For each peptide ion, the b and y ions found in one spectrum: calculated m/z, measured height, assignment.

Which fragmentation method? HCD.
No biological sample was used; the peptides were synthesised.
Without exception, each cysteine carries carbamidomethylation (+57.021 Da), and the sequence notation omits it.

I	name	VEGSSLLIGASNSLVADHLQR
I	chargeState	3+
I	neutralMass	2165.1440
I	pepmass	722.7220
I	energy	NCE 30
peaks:
(1593.87,164) y15, (1480.79,837) y14, (1367.70,2939) y13, (1310.68,632) y12, (1239.64,1602) y11, (1152.61,973) y10, (1038.57,1490) y9, (1034.05,1025) y20^2
(969.52,3137) y19^2, (951.54,1703) y8, (941.01,400) y18^2, (897.50,1172) y17^2, (856.48,148) b9, (853.98,1188) y16^2, (838.45,4185) y7, (799.46,441) b8
(797.44,4624) y15^2, (740.90,8286) y14^2, (739.38,5698) y6, (686.37,781) b7, (684.35,10000) y13^2, (668.35,2676) y5, (655.84,1674) y12^2, (620.33,1812) y11^2
(576.81,744) y10^2, (573.29,968) b6, (553.32,3320) y4, (519.79,482) y9^2, (476.27,285) y8^2, (460.20,227) b5, (419.73,349) y7^2, (416.26,975) y3
(373.17,784) b4, (370.20,235) y6^2, (303.18,1197) y2, (286.14,1676) b3, (277.16,318) y4^2, (229.12,5933) b2, (175.12,1292) y1

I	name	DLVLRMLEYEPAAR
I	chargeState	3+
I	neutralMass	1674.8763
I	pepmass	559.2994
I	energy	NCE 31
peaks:
(1262.64,397) b10, (1133.60,793) b9, (1079.52,240) y9, (970.54,2800) b8, (948.48,213) y8, (841.50,684) b7, (835.39,873) y7, (728.41,649) b6
(724.39,10000) y12^2, (715.87,463) b12^2, (706.35,1786) y6, (674.86,5752) y11^2, (618.31,828) y10^2, (597.37,667) b5, (543.29,1012) y5, (485.77,64) b8^2
(414.25,7886) y4, (328.19,501) b3, (317.19,552) y3, (299.19,65) b5^2, (246.16,230) y2, (229.12,2529) b2, (207.63,1461) y4^2, (175.12,814) y1

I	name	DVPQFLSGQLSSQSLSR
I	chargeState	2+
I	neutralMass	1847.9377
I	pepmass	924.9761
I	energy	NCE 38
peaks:
(1634.85,309) y15, (1537.80,377) y14, (1409.74,4197) y13, (1262.67,5278) y12, (1149.59,10000) y11, (1062.55,4888) y10, (1005.53,1349) y9, (877.47,2419) y8
(817.93,137) y15^2, (764.39,3472) y7, (677.36,1589) y6, (590.33,485) y5, (587.28,340) b5, (462.27,922) y4, (440.21,344) b4, (375.24,388) y3
(312.16,95) b3, (262.15,899) y2, (215.10,313) b2, (175.12,1049) y1

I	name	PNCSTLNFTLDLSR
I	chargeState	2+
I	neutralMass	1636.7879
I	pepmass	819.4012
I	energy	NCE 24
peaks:
(1540.74,1068) y13, (1463.68,277) b13, (1426.70,6055) y12, (1376.65,352) b12, (1266.67,5474) y11, (1263.57,2155) b11, (1179.64,4414) y10, (1148.54,489) b10
(1078.59,5381) y9, (1035.46,468) b9, (965.51,10000) y8, (934.41,1205) b8, (851.46,6558) y7, (787.34,1642) b7, (770.87,2350) y13^2, (713.85,1511) y12^2
(704.39,7158) y6, (673.30,2159) b6, (603.35,2542) y5, (560.21,1644) b5, (490.26,3857) y4, (459.17,2224) b4, (375.24,4707) y3, (372.13,5649) b3
(262.15,2318) y2, (212.10,7529) b2, (175.12,1305) y1

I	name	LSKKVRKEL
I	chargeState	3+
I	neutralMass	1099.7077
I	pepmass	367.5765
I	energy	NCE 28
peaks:
(772.50,2510) y6, (644.41,1157) y5, (545.34,226) y4, (494.32,10000) y8^2, (485.31,1089) b8^2, (450.80,1462) y7^2, (386.76,535) y6^2, (201.12,267) b2
(132.10,281) y1

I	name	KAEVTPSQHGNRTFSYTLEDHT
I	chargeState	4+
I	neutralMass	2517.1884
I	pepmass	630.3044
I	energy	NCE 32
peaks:
(1095.51,860) y19^2, (1045.98,2157) y18^2, (995.46,7560) y17^2, (965.42,1041) y8, (952.97,1700) b17^2, (946.93,1583) y16^2, (903.41,1857) y15^2, (902.44,1532) b16^2
(878.39,1096) y7, (841.44,3295) b8, (839.38,9291) y14^2, (820.91,2030) b15^2, (797.37,4288) y21^3, (777.39,1193) b14^2, (773.69,2575) y20^3, (770.85,9271) y13^2
(754.70,4027) b20^3, (730.68,1467) y19^3, (716.36,2284) b19^3, (715.33,3533) y6, (713.38,1949) b7, (697.66,5404) y18^3, (673.34,559) b18^3, (663.97,10000) y17^3
(635.65,3566) b17^3, (631.62,884) y16^3, (614.28,4248) y5, (601.96,1502) b16^3, (559.93,5465) y14^3, (556.75,1507) y9^2, (547.61,2649) b15^3, (529.30,5792) b5
(518.60,868) b14^3, (518.26,866) b10^2, (501.19,3113) y4, (489.75,1583) b9^2, (469.58,378) b13^3, (439.70,423) y7^2, (435.89,315) b12^3, (428.25,2214) b4
(372.15,4081) y3, (358.17,1491) y6^2, (357.20,267) b7^2, (329.18,1954) b3, (313.68,361) b6^2, (307.64,401) y5^2, (257.12,8663) y2, (251.10,450) y4^2
(200.14,3199) b2, (120.07,1935) y1

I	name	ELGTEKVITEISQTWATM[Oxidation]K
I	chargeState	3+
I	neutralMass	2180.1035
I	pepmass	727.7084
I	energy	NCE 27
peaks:
(1213.67,3042) b11, (1100.58,5938) b10, (1081.53,2957) y9, (971.54,1545) b9, (970.00,4880) y17^2, (968.45,10000) y8, (881.42,3247) y7, (870.49,2325) b8
(858.45,1876) b15^2, (826.44,1445) y14^2, (765.41,1528) b14^2, (762.39,1628) y13^2, (757.41,1436) b7, (753.36,6899) y6, (658.34,1525) b6, (652.31,5415) y5
(550.80,1281) b10^2, (466.23,3704) y4, (395.20,2439) y3, (294.15,1177) y2, (147.11,2896) y1

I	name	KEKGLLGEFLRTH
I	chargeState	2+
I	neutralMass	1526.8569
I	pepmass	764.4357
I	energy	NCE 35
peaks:
(1399.77,861) y12, (1271.75,956) b11, (1270.73,1800) y11, (1142.63,7369) y10, (1115.65,480) b10, (1085.61,1780) y9, (972.53,7252) y8, (859.44,10000) y7
(855.49,316) b8, (802.42,1467) y6, (726.45,332) b7, (700.39,1118) y12^2, (686.90,490) b12^2, (673.38,2711) y5, (669.43,1933) b6, (636.38,2351) b11^2
(635.87,5342) y11^2, (571.82,266) y10^2, (558.33,300) b10^2, (556.35,1486) b5, (526.31,634) y4, (443.26,554) b4, (428.25,843) b8^2, (413.23,1011) y3
(386.24,1614) b3, (258.14,1830) b2, (257.12,1273) y2, (156.08,7241) y1